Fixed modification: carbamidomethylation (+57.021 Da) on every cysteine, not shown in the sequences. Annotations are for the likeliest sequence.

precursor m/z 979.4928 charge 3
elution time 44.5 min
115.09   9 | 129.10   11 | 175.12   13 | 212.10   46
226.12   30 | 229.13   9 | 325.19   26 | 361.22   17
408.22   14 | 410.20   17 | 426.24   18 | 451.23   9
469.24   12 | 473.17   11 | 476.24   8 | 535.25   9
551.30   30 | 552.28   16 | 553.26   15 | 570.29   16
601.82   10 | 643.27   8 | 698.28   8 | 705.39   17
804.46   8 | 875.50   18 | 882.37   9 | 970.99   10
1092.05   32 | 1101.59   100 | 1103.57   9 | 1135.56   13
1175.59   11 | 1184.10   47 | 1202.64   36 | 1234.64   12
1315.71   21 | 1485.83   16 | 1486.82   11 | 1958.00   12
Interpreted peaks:
175.12: y1
361.22: y3
476.24: y4
705.39: y6
804.46: y7
875.50: y8
1101.59: y10
551.30: y10++
1202.64: y11
601.82: y11++
1315.71: y12
1485.83: y14
1958.00: y18
1092.05: y20++
1135.56: y21++
1184.10: y22++
1234.64: y23++
469.24: b5
570.29: b6
970.99: y18-NH3++
1175.59: y22-NH3++
451.23: b5-H2O
552.28: b6-H2O
553.26: b6-NH3
212.10: int PN
226.12: int PQ
325.19: int PNL
410.20: int PSPQ
426.24: int PNLT
643.27: int PMEDGL
698.28: int PQPMED
First choice: GSPNLTPSPQPMEDGLLTPEAVTKDVSR, 99%
Calculated mass: 2935.4597 Da | Explained intensity: 88% | Backbone bonds with an ion: 15 of 27 | Observed mass: 2935.457 Da | Residues whose order the peaks leave open: G1-L5, P9-Q10, P11-D14, G15-L16, P19-E20, T23-K24, V26-S27

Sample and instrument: Sample conditions: run type: standard. Fragmentation type: HCD. No biological sample was used; the peptides were synthesised.